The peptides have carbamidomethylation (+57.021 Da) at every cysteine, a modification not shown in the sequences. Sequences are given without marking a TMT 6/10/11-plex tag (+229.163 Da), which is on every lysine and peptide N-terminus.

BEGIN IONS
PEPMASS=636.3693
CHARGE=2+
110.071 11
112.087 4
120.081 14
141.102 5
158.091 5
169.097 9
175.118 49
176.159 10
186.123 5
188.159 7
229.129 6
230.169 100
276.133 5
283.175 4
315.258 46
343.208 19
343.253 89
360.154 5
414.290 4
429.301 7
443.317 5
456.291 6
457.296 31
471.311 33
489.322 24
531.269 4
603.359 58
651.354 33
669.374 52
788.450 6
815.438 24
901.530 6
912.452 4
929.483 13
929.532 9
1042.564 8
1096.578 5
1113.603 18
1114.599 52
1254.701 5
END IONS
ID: LNPDFIPAR
Est. probability: 0.99
Competing matches: -
Mods: only the fixed ones; Chemical formula: C56[13C]4H95N14[15N]O15; Calculated mass: 1270.7237 Da; Precursor error: +0.3 ppm; Explained intensity: 70%; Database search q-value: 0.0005; Protein's organism: Nematostella vectensis; Residues the ladder does not order: P3-D4, P7-A8
Fragment matches:
175.118 → y1
343.208 → y3
456.291 → y4
603.359 → y5
815.438 → y7
929.483 → y8
343.253 → b1
457.296 → b2
669.374 → b4
929.532 → b6
158.091 → y1-NH3
229.129 → y2-NH3
912.452 → y8-NH3
315.258 → a1
429.301 → a2
901.530 → a6
141.102 → internal PA-CO
169.097 → internal PA
360.154 → internal PDF
112.087 → Imm-R-NH3
120.081 → Imm-F
230.169 → intact tag

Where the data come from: The sample was prepared from Nematostella vectensis. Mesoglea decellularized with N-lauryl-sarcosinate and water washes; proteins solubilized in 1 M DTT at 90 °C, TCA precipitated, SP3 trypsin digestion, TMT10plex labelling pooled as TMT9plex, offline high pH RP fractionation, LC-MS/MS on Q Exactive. Sample conditions: material: decellularized mesoglea (extracellular matrix). Protease used: trypsin. Analysis was carried out on Q Exactive.